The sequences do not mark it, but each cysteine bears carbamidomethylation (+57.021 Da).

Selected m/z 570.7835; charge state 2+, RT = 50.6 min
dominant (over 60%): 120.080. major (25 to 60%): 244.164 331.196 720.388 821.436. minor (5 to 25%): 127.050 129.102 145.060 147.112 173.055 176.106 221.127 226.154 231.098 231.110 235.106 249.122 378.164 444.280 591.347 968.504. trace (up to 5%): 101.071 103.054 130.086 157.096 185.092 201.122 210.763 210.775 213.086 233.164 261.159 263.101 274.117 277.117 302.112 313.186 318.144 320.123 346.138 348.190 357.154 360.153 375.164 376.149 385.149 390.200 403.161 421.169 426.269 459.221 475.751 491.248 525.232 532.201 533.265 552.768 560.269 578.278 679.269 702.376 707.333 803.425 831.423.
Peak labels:
- 147.112: y1 +K
- 244.164: y2 +P
- 331.196: y3 +S
- 444.280: y4 +I
- 591.347: y5 +F
- 720.388: y6 +E
- 821.436: y7 +T
- 968.504: y8 +F
- 173.055: b2 +GD
- 320.123: b3 +F
- 421.169: b4 +T
- 129.102: y1-H2O
- 130.086: y1-NH3
- 226.154: y2-H2O
- 313.186: y3-H2O
- 426.269: y4-H2O
- 702.376: y6-H2O
- 803.425: y7-H2O
- 475.751: y8-H2O^2
- 533.265: y9-H2O^2
- 302.112: b3-H2O
- 403.161: b4-H2O
- 532.201: b5-H2O
- 679.269: b6-H2O
- 145.060: a2
- 157.096: internal-SP-CO
- 185.092: internal-SP
- 201.122: internal-IS
- 213.086: internal-TE-H2O
- 221.127: internal-FT-CO
- 231.098: internal-TE
- 231.110: internal-FT-H2O
- 233.164: internal-FI-CO
- 235.106: internal-DF-CO
- 249.122: internal-FT
- 261.159: internal-FI
- 263.101: internal-DF
- 277.117: internal-EF
- 348.190: internal-FIS
- 360.153: internal-FTE-H2O
- 378.164: internal-FTE
- 390.200: internal-EFI
- 491.248: internal-TEFI
- 525.232: internal-FTEF
- 120.080: immonium F
Leading candidate: GDFTEFISPK, probability 99%
Formula: C53H77N11O17; Source protein: monoamine oxidase (LOC116294613, A0A6P8HP11)

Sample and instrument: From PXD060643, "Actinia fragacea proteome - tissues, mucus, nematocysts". Derived from Actinia fragacea. enzyme=trypsin. The peptides were measured on Q Exactive HF.